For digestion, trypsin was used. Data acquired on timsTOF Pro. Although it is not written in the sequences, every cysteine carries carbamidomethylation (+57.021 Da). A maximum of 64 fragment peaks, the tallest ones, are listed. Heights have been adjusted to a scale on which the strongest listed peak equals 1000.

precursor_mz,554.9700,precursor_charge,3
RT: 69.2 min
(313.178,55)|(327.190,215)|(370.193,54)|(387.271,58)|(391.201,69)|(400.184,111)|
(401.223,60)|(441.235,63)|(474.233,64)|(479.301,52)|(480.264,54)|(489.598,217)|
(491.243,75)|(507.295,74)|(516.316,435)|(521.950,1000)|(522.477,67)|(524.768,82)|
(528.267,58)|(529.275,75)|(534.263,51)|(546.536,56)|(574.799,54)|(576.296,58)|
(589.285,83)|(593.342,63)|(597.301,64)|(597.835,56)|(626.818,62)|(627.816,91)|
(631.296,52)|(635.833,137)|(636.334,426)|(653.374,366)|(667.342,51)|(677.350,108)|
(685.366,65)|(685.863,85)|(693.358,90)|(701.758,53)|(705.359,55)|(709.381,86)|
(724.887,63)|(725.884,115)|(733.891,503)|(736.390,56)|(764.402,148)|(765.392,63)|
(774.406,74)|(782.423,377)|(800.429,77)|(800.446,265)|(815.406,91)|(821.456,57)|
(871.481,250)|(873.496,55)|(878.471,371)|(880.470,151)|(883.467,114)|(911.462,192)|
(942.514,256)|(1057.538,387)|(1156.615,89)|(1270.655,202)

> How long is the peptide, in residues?
It has 15 residues.

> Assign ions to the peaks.
387.27,y3 +LVR
516.32,y4 +E
653.37,y5 +H
327.19,y5(2+)
800.45,y6 +F
871.48,y7 +A
942.51,y8 +A
1057.54,y9 +D
529.28,y9(2+)
1156.62,y10 +V
1270.66,y11 +N
635.83,y11(2+)
685.37,y12(2+) +V
733.89,y13(2+) +P
489.60,y13(3+)
782.42,y14(2+) +P
521.95,y14(3+)
507.30,b5
626.82,y11-H2O(2+)
724.89,y13-H2O(2+)
774.41,b8-H2O
736.39,b14-NH3(2+)
479.30,a5
400.18,int(NVDA)
685.86,y12(2+) M+1

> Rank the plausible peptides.
VPPVNVDAAFHELVR [0.99]